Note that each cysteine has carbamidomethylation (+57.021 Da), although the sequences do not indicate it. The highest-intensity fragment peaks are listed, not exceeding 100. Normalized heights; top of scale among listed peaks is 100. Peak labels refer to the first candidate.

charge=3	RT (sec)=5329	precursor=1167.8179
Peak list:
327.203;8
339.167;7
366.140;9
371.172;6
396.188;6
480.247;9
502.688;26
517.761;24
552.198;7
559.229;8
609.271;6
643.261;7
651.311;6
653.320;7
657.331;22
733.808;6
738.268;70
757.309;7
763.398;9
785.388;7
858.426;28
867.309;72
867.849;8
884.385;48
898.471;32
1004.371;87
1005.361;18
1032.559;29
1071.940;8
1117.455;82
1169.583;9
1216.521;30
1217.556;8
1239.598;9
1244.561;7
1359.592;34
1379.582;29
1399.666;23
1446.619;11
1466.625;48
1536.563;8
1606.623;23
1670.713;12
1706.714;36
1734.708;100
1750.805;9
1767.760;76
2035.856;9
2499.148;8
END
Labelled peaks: 1734.708 (b14) | 1004.371 (y8) | 1117.455 (y9) | 1767.760 (y15) | 867.309 (y7) | 738.268 (y6) | 884.385 (y15²⁺) | 1466.625 (y12) | 1706.714 (a14) | 1359.592 (b11) | 1216.521 (y10) | 1379.582 (y11) | 858.426 (b7) | 502.688 (y8²⁺) | 1606.623 (b13) | 1670.713 (y14) | 1446.619 (b12) | 2035.856 (b17) | 1071.940 (y18²⁺) | 559.229 (y9²⁺) | 867.849 (b14²⁺) | 327.203 (b3) | 1244.561 (b10) | 552.198 (y4) | 651.311 (internal PGFSYV) | 733.808 (y12²⁺)
Possible sequences:
* VVQCSQRPCEDSCQPGFSYVLHEGECCGR (99%)
PTMs: only the fixed ones
Chemical formula: C141H217N45O50S5
Calculated monoisotopic mass: 3500.4424 Da
Bonds covered: 16 of 28
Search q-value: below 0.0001
Species: Mus musculus
Neutral mass: 3500.432 Da
Order not fixed by the main ion series: V1-Q3, C4-R7, P8-E10, G16-F17, G24-E25, C26-R29

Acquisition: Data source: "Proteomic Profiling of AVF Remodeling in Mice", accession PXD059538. The sample material stems from Mus musculus. Sample conditions: material: inferior vena cava tissue; time: postoperative day 7. Enzyme used for proteolysis: trypsin. Acquired on Q Exactive HF.